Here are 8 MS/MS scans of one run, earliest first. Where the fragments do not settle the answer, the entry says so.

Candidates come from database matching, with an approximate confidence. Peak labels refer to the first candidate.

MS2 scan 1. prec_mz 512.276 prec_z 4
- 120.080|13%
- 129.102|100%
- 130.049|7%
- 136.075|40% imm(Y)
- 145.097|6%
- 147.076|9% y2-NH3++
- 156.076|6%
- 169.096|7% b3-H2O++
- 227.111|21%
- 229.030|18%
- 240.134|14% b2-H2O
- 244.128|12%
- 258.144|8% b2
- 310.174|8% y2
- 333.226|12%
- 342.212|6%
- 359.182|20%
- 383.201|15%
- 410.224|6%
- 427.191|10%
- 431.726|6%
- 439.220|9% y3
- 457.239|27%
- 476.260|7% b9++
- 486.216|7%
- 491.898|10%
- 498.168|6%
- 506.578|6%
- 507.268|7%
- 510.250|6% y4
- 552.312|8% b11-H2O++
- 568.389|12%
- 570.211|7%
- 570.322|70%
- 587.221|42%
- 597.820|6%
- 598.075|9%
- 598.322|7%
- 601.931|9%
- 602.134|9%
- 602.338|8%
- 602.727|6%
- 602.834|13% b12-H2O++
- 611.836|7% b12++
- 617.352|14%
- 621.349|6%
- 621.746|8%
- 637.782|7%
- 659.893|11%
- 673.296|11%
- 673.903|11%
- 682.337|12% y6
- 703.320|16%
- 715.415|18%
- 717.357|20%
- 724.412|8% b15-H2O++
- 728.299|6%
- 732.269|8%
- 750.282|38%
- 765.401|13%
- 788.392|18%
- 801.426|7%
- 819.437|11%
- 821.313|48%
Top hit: KEPAKTQPAVATAATAAEKY
Probability correct: 90%
Modified residues: none
Further peaks fit a co-eluting peptide: KAAADLM[Oxidation]AYC[Carbamidomethyl]EAHA/3 at m/z 513.23, with y2 = 227.111 | b4 = 342.212 | y4 = 427.191 | b5 = 457.239 | b6 = 570.322 | y5 = 587.221 | b7 = 717.357 | y6 = 750.282 | b8 = 788.392

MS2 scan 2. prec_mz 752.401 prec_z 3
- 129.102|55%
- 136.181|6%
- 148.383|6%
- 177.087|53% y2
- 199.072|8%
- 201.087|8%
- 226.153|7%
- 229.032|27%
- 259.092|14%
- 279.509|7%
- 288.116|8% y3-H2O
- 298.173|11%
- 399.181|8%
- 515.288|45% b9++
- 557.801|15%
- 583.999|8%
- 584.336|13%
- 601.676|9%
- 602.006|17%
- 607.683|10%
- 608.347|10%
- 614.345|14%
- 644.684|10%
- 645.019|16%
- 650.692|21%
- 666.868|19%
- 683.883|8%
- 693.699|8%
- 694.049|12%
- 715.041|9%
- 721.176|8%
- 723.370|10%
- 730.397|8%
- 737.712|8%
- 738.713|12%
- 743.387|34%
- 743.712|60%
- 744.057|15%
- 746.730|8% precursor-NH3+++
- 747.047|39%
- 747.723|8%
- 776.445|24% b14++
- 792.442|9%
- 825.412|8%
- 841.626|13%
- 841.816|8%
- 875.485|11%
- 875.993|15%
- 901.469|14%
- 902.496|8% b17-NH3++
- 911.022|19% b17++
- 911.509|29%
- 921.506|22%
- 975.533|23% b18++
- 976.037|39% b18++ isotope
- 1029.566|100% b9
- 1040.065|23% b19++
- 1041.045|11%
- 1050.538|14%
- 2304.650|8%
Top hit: KTLQRSLSDPKPLSPTAEESA
Probability correct: 90%
Modified residues: none

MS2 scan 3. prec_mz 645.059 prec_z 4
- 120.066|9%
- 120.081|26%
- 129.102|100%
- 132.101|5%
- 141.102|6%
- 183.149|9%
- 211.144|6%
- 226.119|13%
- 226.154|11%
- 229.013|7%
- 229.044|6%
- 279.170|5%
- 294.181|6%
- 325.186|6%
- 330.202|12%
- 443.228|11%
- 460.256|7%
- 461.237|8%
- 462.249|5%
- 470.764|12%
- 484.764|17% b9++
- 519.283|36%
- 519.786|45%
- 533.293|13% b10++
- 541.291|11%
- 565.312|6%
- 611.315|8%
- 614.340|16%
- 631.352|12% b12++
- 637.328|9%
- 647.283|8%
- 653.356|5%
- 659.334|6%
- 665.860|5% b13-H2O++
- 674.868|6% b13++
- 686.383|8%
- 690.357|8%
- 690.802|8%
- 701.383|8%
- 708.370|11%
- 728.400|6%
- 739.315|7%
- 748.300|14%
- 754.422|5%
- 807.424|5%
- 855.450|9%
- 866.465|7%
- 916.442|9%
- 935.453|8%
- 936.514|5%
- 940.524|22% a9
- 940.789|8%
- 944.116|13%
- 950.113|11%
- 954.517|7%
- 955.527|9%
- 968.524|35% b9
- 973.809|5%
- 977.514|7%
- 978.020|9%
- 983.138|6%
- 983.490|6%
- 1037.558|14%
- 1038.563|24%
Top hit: KRLNDNGGLPPVSVDTEESHDSNP
Probability correct: 60%
Alternative assignments: none of these (confidence 40%)

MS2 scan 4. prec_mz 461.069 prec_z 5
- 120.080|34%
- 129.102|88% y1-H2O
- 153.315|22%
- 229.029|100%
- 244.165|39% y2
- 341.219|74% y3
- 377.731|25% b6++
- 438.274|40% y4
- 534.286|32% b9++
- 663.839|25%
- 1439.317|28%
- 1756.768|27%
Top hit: KDIIRQPSEEEIIKLAPPPK
Probability correct: 90%
Modified residues: none

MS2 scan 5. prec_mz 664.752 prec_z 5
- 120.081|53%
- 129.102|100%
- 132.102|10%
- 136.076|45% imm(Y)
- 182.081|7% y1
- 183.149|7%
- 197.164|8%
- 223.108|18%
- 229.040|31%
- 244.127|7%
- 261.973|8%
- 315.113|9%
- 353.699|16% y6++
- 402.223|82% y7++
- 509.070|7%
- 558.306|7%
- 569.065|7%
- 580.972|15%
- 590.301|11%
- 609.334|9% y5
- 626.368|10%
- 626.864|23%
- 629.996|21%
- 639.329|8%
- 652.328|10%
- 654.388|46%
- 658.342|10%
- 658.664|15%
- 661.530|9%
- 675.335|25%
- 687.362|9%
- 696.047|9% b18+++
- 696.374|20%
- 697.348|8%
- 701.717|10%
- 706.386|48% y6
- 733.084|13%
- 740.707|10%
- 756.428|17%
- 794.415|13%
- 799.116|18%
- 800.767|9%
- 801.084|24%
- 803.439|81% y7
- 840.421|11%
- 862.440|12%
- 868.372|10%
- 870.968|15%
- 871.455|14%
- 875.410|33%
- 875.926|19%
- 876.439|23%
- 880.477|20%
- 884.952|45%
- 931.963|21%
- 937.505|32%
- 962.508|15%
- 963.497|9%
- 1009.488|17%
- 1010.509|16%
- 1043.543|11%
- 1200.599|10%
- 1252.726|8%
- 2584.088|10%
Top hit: KVTLEYRPVIDKTLNEADC[Carbamidomethyl]ATVPPAIRSY
Probability correct: 60%
Alternative assignments: none of these (confidence 40%)

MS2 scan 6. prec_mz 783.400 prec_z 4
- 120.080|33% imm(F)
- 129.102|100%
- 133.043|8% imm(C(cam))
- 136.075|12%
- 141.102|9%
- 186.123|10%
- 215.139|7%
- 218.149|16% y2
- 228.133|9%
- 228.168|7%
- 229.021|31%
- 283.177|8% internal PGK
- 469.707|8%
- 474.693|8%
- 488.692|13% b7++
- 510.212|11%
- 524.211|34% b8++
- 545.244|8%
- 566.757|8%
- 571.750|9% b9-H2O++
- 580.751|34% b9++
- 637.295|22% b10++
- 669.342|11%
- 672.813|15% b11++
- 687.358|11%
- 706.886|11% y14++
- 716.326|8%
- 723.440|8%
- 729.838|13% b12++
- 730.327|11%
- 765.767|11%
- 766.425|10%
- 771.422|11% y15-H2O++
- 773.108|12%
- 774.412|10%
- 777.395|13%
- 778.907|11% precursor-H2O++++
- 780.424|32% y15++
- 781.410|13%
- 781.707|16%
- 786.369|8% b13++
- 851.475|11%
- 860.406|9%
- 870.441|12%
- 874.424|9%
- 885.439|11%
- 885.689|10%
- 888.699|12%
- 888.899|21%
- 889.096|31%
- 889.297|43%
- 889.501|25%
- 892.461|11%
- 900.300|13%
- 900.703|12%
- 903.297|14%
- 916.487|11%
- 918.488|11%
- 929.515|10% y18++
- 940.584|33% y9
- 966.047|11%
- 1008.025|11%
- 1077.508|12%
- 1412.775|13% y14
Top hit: KC[Carbamidomethyl]HDFQC[Carbamidomethyl]ALLANLFASEGQPGKVIEVKA
Probability correct: 90%
Modified residues: carbamidomethylation on C2 and carbamidomethylation on C7

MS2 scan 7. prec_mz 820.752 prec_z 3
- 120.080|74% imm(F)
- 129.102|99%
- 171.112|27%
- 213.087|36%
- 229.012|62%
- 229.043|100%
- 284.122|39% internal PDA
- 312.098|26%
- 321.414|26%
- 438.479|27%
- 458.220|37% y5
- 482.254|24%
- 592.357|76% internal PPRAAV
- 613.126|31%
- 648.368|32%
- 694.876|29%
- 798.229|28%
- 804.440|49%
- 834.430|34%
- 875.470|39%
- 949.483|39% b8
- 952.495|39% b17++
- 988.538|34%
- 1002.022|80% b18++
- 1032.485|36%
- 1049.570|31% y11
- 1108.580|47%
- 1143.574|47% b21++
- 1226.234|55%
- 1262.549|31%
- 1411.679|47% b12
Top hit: KLC[Carbamidomethyl]FVGLMSM[Oxidation]IDPPRAAVPDAVG
Probability correct: 45%
Alternative assignments: KLC[Carbamidomethyl]FVGLM[Oxidation]SMIDPPRAAVPDAVG (confidence 15%); none of these (confidence 40%)

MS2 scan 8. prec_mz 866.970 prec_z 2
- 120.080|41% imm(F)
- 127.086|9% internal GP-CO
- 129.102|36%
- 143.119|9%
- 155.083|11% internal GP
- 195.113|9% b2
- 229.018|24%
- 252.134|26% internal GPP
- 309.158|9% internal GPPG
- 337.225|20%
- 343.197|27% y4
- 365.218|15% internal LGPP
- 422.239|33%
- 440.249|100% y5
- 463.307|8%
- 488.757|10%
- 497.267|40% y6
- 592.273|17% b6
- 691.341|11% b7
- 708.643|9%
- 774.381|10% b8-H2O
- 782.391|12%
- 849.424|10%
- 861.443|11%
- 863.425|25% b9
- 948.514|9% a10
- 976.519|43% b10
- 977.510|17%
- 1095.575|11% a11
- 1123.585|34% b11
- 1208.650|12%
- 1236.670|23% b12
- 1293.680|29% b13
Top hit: PPPQGDVTALFLGPPGLG
Probability correct: 99%
Modified residues: none

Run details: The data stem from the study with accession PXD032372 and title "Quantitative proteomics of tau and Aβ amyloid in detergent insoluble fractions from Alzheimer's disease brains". The sample comes from Homo sapiens. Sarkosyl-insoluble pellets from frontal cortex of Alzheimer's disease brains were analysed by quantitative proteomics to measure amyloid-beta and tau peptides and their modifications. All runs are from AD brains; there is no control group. Experimental condition: material: frontal cortex; clinical group: Alzheimer's disease. The protease here was Lys-N. Acquisition details: instrument Orbitrap Eclipse, fragmentation HCD.